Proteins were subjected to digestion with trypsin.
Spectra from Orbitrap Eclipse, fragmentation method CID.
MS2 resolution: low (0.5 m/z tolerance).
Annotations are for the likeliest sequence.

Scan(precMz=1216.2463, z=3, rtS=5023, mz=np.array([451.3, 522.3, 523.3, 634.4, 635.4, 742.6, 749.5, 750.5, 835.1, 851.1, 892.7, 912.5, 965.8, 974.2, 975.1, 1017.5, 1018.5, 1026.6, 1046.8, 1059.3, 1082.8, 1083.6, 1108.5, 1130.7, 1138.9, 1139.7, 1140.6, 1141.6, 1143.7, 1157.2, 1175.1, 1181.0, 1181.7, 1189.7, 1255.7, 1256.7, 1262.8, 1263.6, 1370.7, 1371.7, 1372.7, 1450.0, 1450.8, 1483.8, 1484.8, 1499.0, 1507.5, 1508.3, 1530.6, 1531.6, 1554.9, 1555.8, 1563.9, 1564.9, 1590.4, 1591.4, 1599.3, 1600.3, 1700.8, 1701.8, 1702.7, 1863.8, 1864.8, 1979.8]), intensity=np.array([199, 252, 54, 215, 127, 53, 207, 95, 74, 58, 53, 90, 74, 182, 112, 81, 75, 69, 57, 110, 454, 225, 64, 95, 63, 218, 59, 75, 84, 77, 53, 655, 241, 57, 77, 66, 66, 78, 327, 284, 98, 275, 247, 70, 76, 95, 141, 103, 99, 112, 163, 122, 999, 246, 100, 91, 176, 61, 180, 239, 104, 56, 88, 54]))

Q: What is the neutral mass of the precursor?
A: 3645.717 Da, obtained as 3 × (m/z − 1.00728).

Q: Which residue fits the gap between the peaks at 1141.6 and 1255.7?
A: The step is 114.1; asparagine (N) has residue mass 114.0 and matches it.

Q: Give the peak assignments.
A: y1 (451.3) | y2 (522.3) | y2 M+1 (523.3) | b3 (634.4) | y3 (635.4) | y10++ (742.6) | y4 (749.5) | y4 M+1 (750.5) | y12++ (835.1) | y13++ (892.7) | y5 (912.5) | y14++ (974.2) | y6 (1026.6) | y16++ (1059.3) | b16++ (1082.8) | b7 (1108.5) | y7 (1141.6) | b8-H2O (1189.7) | y8 (1255.7) | y8 M+1 (1256.7) | y9 or b9 (1370.7) | b22++ or y22-H2O++ (1450.0) | y10 (1483.8) | y10 M+1 (1484.8) | y23++ (1507.5) | b10 (1530.6) | b10 M+1 (1531.6) | y11 (1554.9) | y11 M+1 (1555.8) | b12 (1700.8) | b13 (1863.8)

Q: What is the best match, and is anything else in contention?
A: (+304.21)-TLDPDDM(+15.99)VYC(+57.02)GIYDNALDNDNYNLAK(+304.21)
Confidence in the match: 99%

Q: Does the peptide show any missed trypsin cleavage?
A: No missed cleavages.